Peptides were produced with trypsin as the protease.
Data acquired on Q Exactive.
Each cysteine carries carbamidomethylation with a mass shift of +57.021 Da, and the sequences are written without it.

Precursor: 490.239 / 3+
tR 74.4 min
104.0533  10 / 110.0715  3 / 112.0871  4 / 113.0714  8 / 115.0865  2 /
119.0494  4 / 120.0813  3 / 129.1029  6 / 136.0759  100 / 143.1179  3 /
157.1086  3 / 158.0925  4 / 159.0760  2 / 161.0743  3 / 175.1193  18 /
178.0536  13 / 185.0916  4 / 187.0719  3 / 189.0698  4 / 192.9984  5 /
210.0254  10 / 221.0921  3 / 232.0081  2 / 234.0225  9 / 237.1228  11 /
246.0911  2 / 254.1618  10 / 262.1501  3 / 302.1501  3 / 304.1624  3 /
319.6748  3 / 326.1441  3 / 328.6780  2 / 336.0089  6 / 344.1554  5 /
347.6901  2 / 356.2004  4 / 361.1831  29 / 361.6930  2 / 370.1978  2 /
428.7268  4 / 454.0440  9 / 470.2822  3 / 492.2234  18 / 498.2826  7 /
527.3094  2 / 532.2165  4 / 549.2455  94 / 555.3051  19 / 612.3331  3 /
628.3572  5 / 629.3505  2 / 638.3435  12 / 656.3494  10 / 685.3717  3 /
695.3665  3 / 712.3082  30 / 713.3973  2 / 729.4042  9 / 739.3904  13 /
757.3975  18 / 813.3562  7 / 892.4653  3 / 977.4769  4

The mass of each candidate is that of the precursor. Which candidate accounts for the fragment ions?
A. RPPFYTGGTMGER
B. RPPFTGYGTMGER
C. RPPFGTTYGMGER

Pick C, RPPFGTTYGMGER. b and y ions matched: 7 for A, 10 for B and 14 for C.

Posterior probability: 99%
Labelled peaks: 175.12 is y1 +R, 304.16 is y2 +E, 361.18 is y3 +G, 492.22 is y4 +M, 549.25 is y5 +G, 712.31 is y6 +Y, 813.36 is y7 +T, 254.16 is b2 +RP, 498.28 is b4 +PF, 555.31 is b5 +G, 656.35 is b6 +T, 328.68 is b6^2+, 757.40 is b7 +T, 977.48 is b9 +YG, 157.11 is y1-H2O, 158.09 is y1-NH3, 344.16 is y3-NH3, 532.22 is y5-NH3, 638.34 is b6-H2O, 319.67 is b6-H2O^2+, 739.39 is b7-H2O, 370.20 is b7-H2O^2+, 527.31 is a5, 628.36 is a6, 729.40 is a7, 159.08 is internal GT, 161.07 is internal GM-CO, 187.07 is internal GE, 189.07 is internal GM, 221.09 is internal YG, 246.09 is internal GMG, 302.15 is internal PFG, 104.05 is M immonium, 112.09 is R-NH3 immonium, 120.08 is F immonium, 136.08 is Y immonium